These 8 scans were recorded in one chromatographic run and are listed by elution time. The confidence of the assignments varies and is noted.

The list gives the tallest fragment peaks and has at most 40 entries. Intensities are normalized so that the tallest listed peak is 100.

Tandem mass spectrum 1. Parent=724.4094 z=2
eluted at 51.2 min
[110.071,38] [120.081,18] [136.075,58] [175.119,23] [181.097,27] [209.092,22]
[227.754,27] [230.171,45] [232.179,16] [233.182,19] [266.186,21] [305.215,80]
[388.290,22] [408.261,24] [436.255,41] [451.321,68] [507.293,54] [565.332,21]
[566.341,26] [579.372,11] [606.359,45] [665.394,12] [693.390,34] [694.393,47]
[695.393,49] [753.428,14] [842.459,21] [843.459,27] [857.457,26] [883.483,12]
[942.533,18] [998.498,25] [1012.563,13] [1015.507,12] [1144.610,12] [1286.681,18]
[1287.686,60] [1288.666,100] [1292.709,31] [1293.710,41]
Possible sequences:
1. (+304.21)-MAVFEDK(+304.21) - 99%
Modified residues: a TMTpro tag on the N-terminus and a TMTpro tag on K7
Cleavages seen: 6 of 6
Protein's organism: Homo sapiens
Termini: one end was not made by the enzyme
Fragment annotation:
[110.071,38] [unknown] [120.081,18] [Imm-F] [136.075,58] [unknown] [175.119,23] [unknown] [181.097,27] [unknown] [209.092,22] [unknown]
[227.754,27] [unknown] [230.171,45] [unknown] [232.179,16] [unknown] [233.182,19] [unknown] [266.186,21] [unknown] [305.215,80] [intact tag]
[388.290,22] [unknown] [408.261,24] [a1] [436.255,41] [b1] [451.321,68] [y1] [507.293,54] [b2] [565.332,21] [unknown]
[566.341,26] [y2] [579.372,11] [unknown] [606.359,45] [b3] [665.394,12] [unknown] [693.390,34] [unknown] [694.393,47] [unknown]
[695.393,49] [y3] [753.428,14] [b4] [842.459,21] [y4] [843.459,27] [unknown] [857.457,26] [unknown] [883.483,12] [unknown]
[942.533,18] [unknown] [998.498,25] [unknown] [1012.563,13] [y6] [1015.507,12] [unknown] [1144.610,12] [unknown] [1286.681,18] [unknown]
[1287.686,60] [unknown] [1288.666,100] [unknown] [1292.709,31] [unknown] [1293.710,41] [unknown]

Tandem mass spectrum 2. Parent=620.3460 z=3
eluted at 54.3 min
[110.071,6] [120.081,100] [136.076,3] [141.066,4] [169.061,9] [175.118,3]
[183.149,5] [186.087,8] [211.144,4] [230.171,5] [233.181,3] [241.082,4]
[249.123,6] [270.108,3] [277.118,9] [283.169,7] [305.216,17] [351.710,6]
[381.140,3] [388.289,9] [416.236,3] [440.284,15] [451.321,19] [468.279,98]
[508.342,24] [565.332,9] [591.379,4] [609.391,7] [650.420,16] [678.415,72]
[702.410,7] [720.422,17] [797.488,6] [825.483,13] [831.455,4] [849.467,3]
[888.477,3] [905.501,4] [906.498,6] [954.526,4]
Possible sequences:
1. (+304.21)-YPLFEGQE(-18.01)TGK(+304.21) - 65%
2. (+304.21)-YPLFEGQET(-18.01)GK(+304.21) - 25%
Protein's organism: Homo sapiens
Fragment annotation (best match):
[110.071,6] [unknown] [120.081,100] [Imm-F] [136.076,3] [Imm-Y] [141.066,4] [unknown] [169.061,9] [unknown] [175.118,3] [unknown]
[183.149,5] [internal PL-CO] [186.087,8] [internal GQ] [211.144,4] [internal PL] [230.171,5] [unknown] [233.181,3] [unknown] [241.082,4] [unknown]
[249.123,6] [internal FE-CO] [270.108,3] [internal E(-18.01)TG] [277.118,9] [internal FE] [283.169,7] [unknown] [305.216,17] [intact tag] [351.710,6] [y4-H2O²⁺]
[381.140,3] [unknown] [388.289,9] [unknown] [416.236,3] [unknown] [440.284,15] [a1] [451.321,19] [y1] [468.279,98] [b1]
[508.342,24] [y2] [565.332,9] [b2] [591.379,4] [y3-H2O] [609.391,7] [y3] [650.420,16] [a3] [678.415,72] [b3]
[702.410,7] [y4-H2O] [720.422,17] [y4] [797.488,6] [a4] [825.483,13] [b4] [831.455,4] [y5-NH3] [849.467,3] [unknown]
[888.477,3] [y6-NH3] [905.501,4] [y6] [906.498,6] [unknown] [954.526,4] [b5]

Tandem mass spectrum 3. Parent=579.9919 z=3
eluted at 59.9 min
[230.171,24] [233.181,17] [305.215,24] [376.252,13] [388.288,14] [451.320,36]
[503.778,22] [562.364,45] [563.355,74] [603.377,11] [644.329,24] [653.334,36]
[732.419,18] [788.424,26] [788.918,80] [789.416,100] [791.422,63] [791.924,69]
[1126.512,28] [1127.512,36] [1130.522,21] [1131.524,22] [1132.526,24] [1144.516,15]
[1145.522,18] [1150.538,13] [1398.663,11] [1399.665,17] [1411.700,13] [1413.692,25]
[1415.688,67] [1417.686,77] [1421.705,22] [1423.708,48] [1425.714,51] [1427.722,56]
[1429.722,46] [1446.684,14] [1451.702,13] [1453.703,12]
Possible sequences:
1. (+304.21)-ANLEAFTVDK(+304.21) plus a sodium ion in place of a proton (+21.982 Da), site not determined - 30%
2. anything else - 70%
Fragment annotation:
[230.171,24] [unknown] [233.181,17] [unknown] [305.215,24] [intact tag] [376.252,13] [b1] [388.288,14] [unknown] [451.320,36] [y1]
[503.778,22] [y6²⁺] [562.364,45] [unknown] [563.355,74] [unknown] [603.377,11] [b3] [644.329,24] [unknown] [653.334,36] [unknown]
[732.419,18] [b4] [788.424,26] [unknown] [788.918,80] [unknown] [789.416,100] [unknown] [791.422,63] [unknown] [791.924,69] [unknown]
[1126.512,28] [unknown] [1127.512,36] [unknown] [1130.522,21] [unknown] [1131.524,22] [unknown] [1132.526,24] [unknown] [1144.516,15] [unknown]
[1145.522,18] [unknown] [1150.538,13] [unknown] [1398.663,11] [unknown] [1399.665,17] [unknown] [1411.700,13] [unknown] [1413.692,25] [unknown]
[1415.688,67] [unknown] [1417.686,77] [unknown] [1421.705,22] [unknown] [1423.708,48] [unknown] [1425.714,51] [unknown] [1427.722,56] [unknown]
[1429.722,46] [unknown] [1446.684,14] [unknown] [1451.702,13] [unknown] [1453.703,12] [unknown]

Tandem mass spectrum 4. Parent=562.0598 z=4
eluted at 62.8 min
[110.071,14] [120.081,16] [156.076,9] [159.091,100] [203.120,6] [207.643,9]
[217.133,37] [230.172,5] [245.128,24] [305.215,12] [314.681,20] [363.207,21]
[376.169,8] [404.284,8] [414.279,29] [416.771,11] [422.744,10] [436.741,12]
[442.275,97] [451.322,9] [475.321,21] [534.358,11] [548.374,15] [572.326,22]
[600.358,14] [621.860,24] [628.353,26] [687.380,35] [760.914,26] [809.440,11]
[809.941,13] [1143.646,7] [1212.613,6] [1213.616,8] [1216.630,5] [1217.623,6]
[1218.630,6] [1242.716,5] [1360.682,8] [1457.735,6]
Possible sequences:
1. (+304.21)-HWPFMVVN(-17.03)DAGRPK(+304.21) - 70%
2. anything else - 30%
Fragment annotation:
[110.071,14] [Imm-H] [120.081,16] [Imm-F] [156.076,9] [unknown] [159.091,100] [Imm-W] [203.120,6] [unknown] [207.643,9] [unknown]
[217.133,37] [internal PF-CO] [230.172,5] [unknown] [245.128,24] [internal PF] [305.215,12] [intact tag] [314.681,20] [b2²⁺] [363.207,21] [b3²⁺]
[376.169,8] [internal PFM] [404.284,8] [unknown] [414.279,29] [a1] [416.771,11] [y5²⁺] [422.744,10] [unknown] [436.741,12] [b4²⁺]
[442.275,97] [b1] [451.322,9] [y1] [475.321,21] [unknown] [534.358,11] [unknown] [548.374,15] [y2] [572.326,22] [y8²⁺]
[600.358,14] [a2] [621.860,24] [y9²⁺] [628.353,26] [b2] [687.380,35] [y10²⁺] [760.914,26] [y11²⁺] [809.440,11] [y12²⁺]
[809.941,13] [y12²⁺ M+1] [1143.646,7] [y8] [1212.613,6] [unknown] [1213.616,8] [unknown] [1216.630,5] [unknown] [1217.623,6] [unknown]
[1218.630,6] [unknown] [1242.716,5] [y9] [1360.682,8] [unknown] [1457.735,6] [unknown]

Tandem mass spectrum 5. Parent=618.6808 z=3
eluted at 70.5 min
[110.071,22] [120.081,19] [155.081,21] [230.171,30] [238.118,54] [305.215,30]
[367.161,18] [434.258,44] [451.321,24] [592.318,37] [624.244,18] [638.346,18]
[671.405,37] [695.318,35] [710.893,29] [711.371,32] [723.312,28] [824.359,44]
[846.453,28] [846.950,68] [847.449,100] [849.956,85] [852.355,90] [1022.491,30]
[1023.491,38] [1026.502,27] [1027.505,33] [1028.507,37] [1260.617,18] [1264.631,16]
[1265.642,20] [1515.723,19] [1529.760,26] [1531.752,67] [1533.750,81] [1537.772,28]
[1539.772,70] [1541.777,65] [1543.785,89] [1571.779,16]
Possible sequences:
1. (+304.21)-EFGPVVIDYGK(+304.21) and a sodium ion in place of a proton (+21.982 Da), position not fixed by the fragments - 35%
2. anything else - 65%
Fragment annotation:
[110.071,22] [unknown] [120.081,19] [Imm-F] [155.081,21] [unknown] [230.171,30] [unknown] [238.118,54] [unknown] [305.215,30] [intact tag]
[367.161,18] [unknown] [434.258,44] [b1] [451.321,24] [y1] [592.318,37] [unknown] [624.244,18] [unknown] [638.346,18] [b3]
[671.405,37] [y3] [695.318,35] [unknown] [710.893,29] [y10²⁺] [711.371,32] [unknown] [723.312,28] [unknown] [824.359,44] [unknown]
[846.453,28] [unknown] [846.950,68] [unknown] [847.449,100] [unknown] [849.956,85] [unknown] [852.355,90] [unknown] [1022.491,30] [unknown]
[1023.491,38] [unknown] [1026.502,27] [unknown] [1027.505,33] [unknown] [1028.507,37] [unknown] [1260.617,18] [unknown] [1264.631,16] [unknown]
[1265.642,20] [unknown] [1515.723,19] [unknown] [1529.760,26] [unknown] [1531.752,67] [unknown] [1533.750,81] [unknown] [1537.772,28] [unknown]
[1539.772,70] [unknown] [1541.777,65] [unknown] [1543.785,89] [unknown] [1571.779,16] [unknown]

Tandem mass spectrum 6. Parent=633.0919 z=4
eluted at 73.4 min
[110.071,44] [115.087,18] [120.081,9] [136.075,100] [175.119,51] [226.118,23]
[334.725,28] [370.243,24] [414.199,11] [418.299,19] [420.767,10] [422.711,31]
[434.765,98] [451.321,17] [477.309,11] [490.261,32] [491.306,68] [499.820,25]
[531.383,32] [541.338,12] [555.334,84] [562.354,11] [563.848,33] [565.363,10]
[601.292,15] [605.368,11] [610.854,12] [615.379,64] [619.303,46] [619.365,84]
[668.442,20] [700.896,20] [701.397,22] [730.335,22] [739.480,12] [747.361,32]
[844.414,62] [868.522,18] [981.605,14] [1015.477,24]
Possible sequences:
1. (+304.21)-ILHAELQQYLGNPQESLDR selected as M+1 - 99%
Modified residues: a TMTpro tag on the N-terminus
Cleavages seen: 15 of 18
Protein's organism: Homo sapiens
Fragment annotation:
[110.071,44] [Imm-H] [115.087,18] [unknown] [120.081,9] [unknown] [136.075,100] [Imm-Y] [175.119,51] [y1] [226.118,23] [internal PQ]
[334.725,28] [b3²⁺] [370.243,24] [b4²⁺] [414.199,11] [y7-NH3²⁺] [418.299,19] [b1] [420.767,10] [unknown] [422.711,31] [y7²⁺]
[434.765,98] [b5²⁺] [451.321,17] [unknown] [477.309,11] [unknown] [490.261,32] [y4] [491.306,68] [b6²⁺] [499.820,25] [unknown]
[531.383,32] [b2] [541.338,12] [unknown] [555.334,84] [b7²⁺] [562.354,11] [unknown] [563.848,33] [unknown] [565.363,10] [unknown]
[601.292,15] [y5-H2O] [605.368,11] [unknown] [610.854,12] [b8-NH3²⁺] [615.379,64] [unknown] [619.303,46] [y5] [619.365,84] [b8²⁺]
[668.442,20] [b3] [700.896,20] [b9²⁺] [701.397,22] [b9²⁺ M+1] [730.335,22] [y6-NH3] [739.480,12] [b4] [747.361,32] [y6]
[844.414,62] [y7] [868.522,18] [b5] [981.605,14] [b6] [1015.477,24] [y9]

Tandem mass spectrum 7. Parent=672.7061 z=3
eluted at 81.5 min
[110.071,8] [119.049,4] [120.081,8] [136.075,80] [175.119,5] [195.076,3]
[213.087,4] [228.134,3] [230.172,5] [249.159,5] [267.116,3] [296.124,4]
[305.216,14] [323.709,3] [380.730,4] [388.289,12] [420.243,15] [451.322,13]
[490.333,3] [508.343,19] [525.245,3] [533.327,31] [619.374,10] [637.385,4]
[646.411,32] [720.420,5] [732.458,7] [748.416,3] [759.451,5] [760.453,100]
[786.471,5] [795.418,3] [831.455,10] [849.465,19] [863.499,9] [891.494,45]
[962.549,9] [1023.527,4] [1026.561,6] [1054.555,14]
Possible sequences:
1. (+304.21)-DLLNMYIET(-18.01)EGK(+304.21) - 80%
2. anything else - 20%
Fragment annotation:
[110.071,8] [unknown] [119.049,4] [unknown] [120.081,8] [unknown] [136.075,80] [Imm-Y] [175.119,5] [unknown] [195.076,3] [internal ET(-18.01)-H2O]
[213.087,4] [internal ET(-18.01)] [228.134,3] [internal LN] [230.172,5] [unknown] [249.159,5] [unknown] [267.116,3] [unknown] [296.124,4] [unknown]
[305.216,14] [intact tag] [323.709,3] [unknown] [380.730,4] [unknown] [388.289,12] [unknown] [420.243,15] [b1] [451.322,13] [y1]
[490.333,3] [y2-H2O] [508.343,19] [y2] [525.245,3] [unknown] [533.327,31] [b2] [619.374,10] [y3-H2O] [637.385,4] [y3]
[646.411,32] [b3] [720.420,5] [y4] [732.458,7] [a4] [748.416,3] [unknown] [759.451,5] [unknown] [760.453,100] [b4]
[786.471,5] [unknown] [795.418,3] [unknown] [831.455,10] [y5-H2O] [849.465,19] [y5] [863.499,9] [a5] [891.494,45] [b5]
[962.549,9] [y6] [1023.527,4] [unknown] [1026.561,6] [a6] [1054.555,14] [b6]

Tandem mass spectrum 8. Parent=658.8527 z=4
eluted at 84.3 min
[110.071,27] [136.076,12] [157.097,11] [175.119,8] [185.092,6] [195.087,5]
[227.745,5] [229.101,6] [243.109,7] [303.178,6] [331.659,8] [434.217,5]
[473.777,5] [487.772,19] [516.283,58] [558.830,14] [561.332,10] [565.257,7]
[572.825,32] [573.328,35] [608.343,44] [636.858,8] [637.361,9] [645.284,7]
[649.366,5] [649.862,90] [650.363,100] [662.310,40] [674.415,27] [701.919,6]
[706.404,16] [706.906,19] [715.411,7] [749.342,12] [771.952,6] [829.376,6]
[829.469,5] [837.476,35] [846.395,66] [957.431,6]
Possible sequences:
1. (+304.21)-QGAIYHGLATLLNQPSPMMQR selected as M+2 - 85%
2. (+304.21)-QGAIYHGLATLLN(+0.98)QPSPMMQR selected as M+1 - 10%
Modified residues: a TMTpro tag on the N-terminus
Cleavages seen: 16 of 20
Protein's organism: Homo sapiens
Fragment annotation (best match):
[110.071,27] [Imm-H] [136.076,12] [Imm-Y] [157.097,11] [internal PS-CO] [175.119,8] [y1] [185.092,6] [internal PS] [195.087,5] [internal HG]
[227.745,5] [unknown] [229.101,6] [internal PM] [243.109,7] [internal NQ] [303.178,6] [y2] [331.659,8] [y5²⁺] [434.217,5] [y3]
[473.777,5] [unknown] [487.772,19] [b6²⁺] [516.283,58] [b7²⁺] [558.830,14] [unknown] [561.332,10] [b3] [565.257,7] [y4]
[572.825,32] [b8²⁺] [573.328,35] [b8²⁺ M+1] [608.343,44] [b9²⁺] [636.858,8] [unknown] [637.361,9] [unknown] [645.284,7] [y5-NH3]
[649.366,5] [unknown] [649.862,90] [b10-H2O²⁺] [650.363,100] [b10-H2O²⁺ M+1] [662.310,40] [y5] [674.415,27] [b4] [701.919,6] [unknown]
[706.404,16] [b11-H2O²⁺] [706.906,19] [b11-H2O²⁺ M+1] [715.411,7] [b11²⁺] [749.342,12] [y6] [771.952,6] [b12²⁺] [829.376,6] [y7-NH3]
[829.469,5] [unknown] [837.476,35] [b5] [846.395,66] [y7] [957.431,6] [y8-NH3]

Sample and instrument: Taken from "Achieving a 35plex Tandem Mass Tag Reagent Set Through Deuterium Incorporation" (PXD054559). Derived from Homo sapiens. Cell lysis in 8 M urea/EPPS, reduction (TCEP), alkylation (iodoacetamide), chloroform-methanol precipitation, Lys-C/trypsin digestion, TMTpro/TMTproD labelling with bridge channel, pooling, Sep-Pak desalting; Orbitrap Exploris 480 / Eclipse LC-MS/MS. Sample conditions: material: cells. The sample was digested using trypsin. Note that fragmentation was by HCD.